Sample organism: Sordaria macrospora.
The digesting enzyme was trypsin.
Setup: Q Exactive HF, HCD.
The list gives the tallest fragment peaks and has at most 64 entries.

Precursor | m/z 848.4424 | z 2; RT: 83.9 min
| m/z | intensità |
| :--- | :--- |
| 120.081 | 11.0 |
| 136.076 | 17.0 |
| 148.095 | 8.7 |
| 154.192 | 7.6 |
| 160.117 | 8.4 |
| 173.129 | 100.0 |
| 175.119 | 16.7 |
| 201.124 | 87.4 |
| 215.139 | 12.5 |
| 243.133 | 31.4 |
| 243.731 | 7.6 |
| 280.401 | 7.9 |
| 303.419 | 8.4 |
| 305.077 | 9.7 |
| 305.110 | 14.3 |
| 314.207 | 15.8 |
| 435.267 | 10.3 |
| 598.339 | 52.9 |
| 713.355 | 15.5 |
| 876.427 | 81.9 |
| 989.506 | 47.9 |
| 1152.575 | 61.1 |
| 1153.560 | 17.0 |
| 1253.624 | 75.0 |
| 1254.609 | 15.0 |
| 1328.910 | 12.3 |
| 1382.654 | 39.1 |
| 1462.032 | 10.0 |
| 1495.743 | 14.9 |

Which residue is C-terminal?
Arginine, written R.

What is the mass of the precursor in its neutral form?
A neutral mass of 1694.870 Da follows from (m/z − 1.00728) × 2.

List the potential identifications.
SLLETYIYDYFLR
P(correct): 99%
Other possibilities: none found

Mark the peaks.
Imm-F 120.081
Imm-Y 136.076
a2 173.129
y1 175.119
b2 201.124
LE-CO internal 215.139
LE internal 243.133
b3 314.207
y3 435.267
y4 598.339
y5 713.355
y6 876.427
y7 989.506
y8 1152.575
y9 1253.624
y10 1382.654
y11 1495.743